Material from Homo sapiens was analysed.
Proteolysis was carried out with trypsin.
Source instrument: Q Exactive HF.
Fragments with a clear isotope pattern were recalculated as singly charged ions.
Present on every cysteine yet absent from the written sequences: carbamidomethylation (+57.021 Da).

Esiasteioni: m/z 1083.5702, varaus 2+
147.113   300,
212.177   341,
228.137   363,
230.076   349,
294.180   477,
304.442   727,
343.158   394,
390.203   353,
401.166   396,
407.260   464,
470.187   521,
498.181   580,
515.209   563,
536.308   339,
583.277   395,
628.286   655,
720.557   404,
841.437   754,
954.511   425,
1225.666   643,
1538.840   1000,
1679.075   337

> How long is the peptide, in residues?
20 residues in total.

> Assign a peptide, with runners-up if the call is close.
LGDDNIDVVLSAISAFEIFK, 99%

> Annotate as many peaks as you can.
147.113 (y1 +K), 294.180 (y2 +F), 407.260 (y3 +I), 536.308 (y4 +E), 841.437 (y7 +SAF), 954.511 (y8 +I), 1225.666 (y11 +LSA), 1538.840 (y14 +DVV), 401.166 (b4), 515.209 (b5 +N), 628.286 (b6 +I), 498.181 (b5-NH3), 230.076 (int DN), 343.158 (int DNI), 390.203 (int FEI)

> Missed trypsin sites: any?
No.

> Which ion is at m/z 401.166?
The annotation at m/z 401.166 is b4, which stands for the first 4 residues (LGDD), charge 1+.

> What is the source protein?
HEAT repeat-containing protein 1 (HEATR1, Q9H583), residues 526 to 545.

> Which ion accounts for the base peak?
Ion y14 is the peak at m/z 1538.840: the last 14 residues (DVVLSAISAFEIFK), charge 1+.